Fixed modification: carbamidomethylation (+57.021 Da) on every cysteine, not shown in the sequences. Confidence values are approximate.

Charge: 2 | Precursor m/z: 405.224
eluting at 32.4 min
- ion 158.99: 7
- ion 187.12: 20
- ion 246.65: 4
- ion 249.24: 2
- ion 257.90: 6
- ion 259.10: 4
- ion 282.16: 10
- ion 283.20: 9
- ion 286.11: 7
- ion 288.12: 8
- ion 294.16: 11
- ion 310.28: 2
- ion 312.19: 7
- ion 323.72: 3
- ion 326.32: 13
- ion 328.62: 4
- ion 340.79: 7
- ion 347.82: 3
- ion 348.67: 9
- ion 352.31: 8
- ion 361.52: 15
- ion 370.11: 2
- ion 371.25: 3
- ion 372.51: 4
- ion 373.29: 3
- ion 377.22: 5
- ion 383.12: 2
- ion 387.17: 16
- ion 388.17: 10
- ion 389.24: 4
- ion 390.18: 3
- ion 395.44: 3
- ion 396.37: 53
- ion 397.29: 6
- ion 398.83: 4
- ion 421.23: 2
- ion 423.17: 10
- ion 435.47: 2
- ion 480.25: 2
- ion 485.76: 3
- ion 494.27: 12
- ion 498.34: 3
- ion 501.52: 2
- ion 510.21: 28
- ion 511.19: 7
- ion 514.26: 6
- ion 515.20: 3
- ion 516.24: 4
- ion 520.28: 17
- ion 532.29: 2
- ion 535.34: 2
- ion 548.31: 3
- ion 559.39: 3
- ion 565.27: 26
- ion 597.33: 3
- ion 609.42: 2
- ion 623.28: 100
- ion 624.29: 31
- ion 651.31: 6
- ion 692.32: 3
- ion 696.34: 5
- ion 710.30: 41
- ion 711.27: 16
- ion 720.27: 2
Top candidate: VSLSEFK
Assignment confidence: 0.99
Modifications: none; Theoretical neutral mass: 808.4331 Da; Intensity explained: 57%; Protein match: DEK-C domain-containing protein (CHLRE_07g325722v5, A0A2K3DJD3); Observed mass: 808.433 Da; Stretches of unproven order: F6-K7
Assigned peaks: {"y2 +FK": 294.16, "y3 +E": 423.17, "y4 +S": 510.21, "y5 +L": 623.28, "y6 +S": 710.30, "b2 +VS": 187.12, "b4 +LS": 387.17, "b5 +E": 516.24, "y6-H2O": 692.32, "b3-H2O": 282.16, "a2": 158.99, "parent-H2O++": 396.37, "y4 isotope": 511.19, "y5 isotope": 624.29, "y6 isotope": 711.27}

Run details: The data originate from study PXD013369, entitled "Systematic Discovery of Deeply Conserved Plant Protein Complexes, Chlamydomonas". The sample is from Chlamydomonas reinhardtii. Sample conditions: run type: fraction series; material: whole cells; fraction: 50. Proteolysis: trypsin. Fragmentation | CID. MS2 resolution: low (0.5 m/z tolerance).